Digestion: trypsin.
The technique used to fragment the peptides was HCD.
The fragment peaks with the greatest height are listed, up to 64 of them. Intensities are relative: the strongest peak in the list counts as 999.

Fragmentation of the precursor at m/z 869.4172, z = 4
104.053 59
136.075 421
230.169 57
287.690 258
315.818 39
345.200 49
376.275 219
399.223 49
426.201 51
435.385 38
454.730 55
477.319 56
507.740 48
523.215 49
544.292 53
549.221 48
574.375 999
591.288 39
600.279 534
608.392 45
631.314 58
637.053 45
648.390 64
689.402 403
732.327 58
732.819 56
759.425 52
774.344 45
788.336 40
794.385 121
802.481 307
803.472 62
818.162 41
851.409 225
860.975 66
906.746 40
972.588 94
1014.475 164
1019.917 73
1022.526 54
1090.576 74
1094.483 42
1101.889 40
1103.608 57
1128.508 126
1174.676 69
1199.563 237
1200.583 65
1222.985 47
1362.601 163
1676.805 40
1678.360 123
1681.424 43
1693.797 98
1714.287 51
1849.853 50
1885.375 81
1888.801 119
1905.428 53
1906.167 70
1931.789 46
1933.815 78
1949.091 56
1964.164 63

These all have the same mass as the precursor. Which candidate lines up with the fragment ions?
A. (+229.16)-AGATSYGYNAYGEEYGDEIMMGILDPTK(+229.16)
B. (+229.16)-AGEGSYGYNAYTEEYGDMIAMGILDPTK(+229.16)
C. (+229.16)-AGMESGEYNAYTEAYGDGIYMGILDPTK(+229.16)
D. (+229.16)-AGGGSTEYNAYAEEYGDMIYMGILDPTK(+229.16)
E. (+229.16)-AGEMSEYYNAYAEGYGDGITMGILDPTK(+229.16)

Choice B, (+229.16)-AGEGSYGYNAYTEEYGDMIAMGILDPTK(+229.16). Matched ions (b and y): 8 for A, 17 for B, 8 for C, 8 for D and 8 for E.

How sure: 0.90
What each peak is:
- 574.38: y3+
- 136.08: Y immonium
- 689.40: y4+
- 802.48: y5+
- 287.69: y3++
- 1199.56: b10+
- 851.41: b7+
- 376.28: y1+
- 1014.48: b8+
- 1362.60: b11+
- 1128.51: b9+
- 794.39: b6+
- 972.59: y7+
- 1174.68: y9+
- 104.05: M immonium
- 631.31: b5+
- 230.17: cleaved tag
- 477.32: y2+
- 544.29: b4+
- 399.22: int(GILD)
- 345.20: y4++